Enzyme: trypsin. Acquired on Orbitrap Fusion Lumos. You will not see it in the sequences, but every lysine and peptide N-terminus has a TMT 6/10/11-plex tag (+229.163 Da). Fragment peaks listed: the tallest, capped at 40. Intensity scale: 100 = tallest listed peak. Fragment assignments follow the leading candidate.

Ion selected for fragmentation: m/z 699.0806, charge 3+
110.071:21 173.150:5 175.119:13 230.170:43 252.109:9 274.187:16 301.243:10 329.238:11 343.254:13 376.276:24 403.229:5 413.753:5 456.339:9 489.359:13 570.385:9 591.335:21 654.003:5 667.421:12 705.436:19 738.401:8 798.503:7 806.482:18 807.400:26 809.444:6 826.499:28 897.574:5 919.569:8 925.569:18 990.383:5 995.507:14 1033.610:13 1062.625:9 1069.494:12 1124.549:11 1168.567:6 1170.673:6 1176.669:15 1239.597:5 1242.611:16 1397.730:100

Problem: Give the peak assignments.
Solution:
mz,ion
230.170,whole tag
826.499,b5
376.276,y1
110.071,imm. H
705.436,y4
806.482,y5
925.569,b6
1176.669,b8
489.359,y2
343.254,b1
1033.610,y7
1062.625,b7
570.385,b3
456.339,b2
919.569,y6
798.503,a5
1170.673,y8
897.574,a6

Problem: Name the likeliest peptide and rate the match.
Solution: LLNQQVHNLTSEIK (very high, 99%)